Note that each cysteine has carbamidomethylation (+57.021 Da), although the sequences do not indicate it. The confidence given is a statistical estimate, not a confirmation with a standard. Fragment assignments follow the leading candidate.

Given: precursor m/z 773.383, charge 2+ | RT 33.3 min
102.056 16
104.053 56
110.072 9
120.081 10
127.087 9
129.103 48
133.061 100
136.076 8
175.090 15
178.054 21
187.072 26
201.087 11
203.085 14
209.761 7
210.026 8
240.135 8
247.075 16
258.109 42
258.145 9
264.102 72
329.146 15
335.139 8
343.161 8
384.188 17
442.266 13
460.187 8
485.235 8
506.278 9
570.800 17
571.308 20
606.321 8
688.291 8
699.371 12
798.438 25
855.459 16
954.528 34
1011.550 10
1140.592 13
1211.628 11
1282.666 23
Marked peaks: {"133.061": "y1 +N", "264.102": "y2 +M", "335.139": "y3 +A", "258.145": "b2 +KE", "442.266": "b4 +AL", "571.308": "b5 +E", "699.371": "b6 +Q", "798.438": "b7 +V", "855.459": "b8 +G", "954.528": "b9 +V", "1011.550": "b10 +G", "506.278": "b10++", "1140.592": "b11 +E", "570.800": "b11++", "1211.628": "b12 +A", "606.321": "b12++", "1282.666": "b13 +A", "247.075": "y2-NH3", "240.135": "b2-H2O", "175.090": "int. AM-CO", "187.072": "int. GE", "201.087": "int. EA", "203.085": "int. AM", "258.109": "int. EQ", "329.146": "int. GEAA", "343.161": "int. GVGE", "102.056": "immonium E", "104.053": "immonium M"}
Peptide call: KEALEQVGVGEAAMN
Reliability: confident
Elemental formula: C64H108N18O24S
Matched intensity: 79%
Cleavages seen: 12 of 14
Order not shown by the fragments: K1-E2, A3-L4

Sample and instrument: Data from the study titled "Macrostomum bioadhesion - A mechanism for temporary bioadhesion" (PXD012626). The biological material was derived from Macrostomum lignano. Sample details: strain: DV1; material: tail tissue; extract: deglycosylated. The proteins were cleaved with Lys-N. Recorded with HCD fragmentation (instrument: Q Exactive).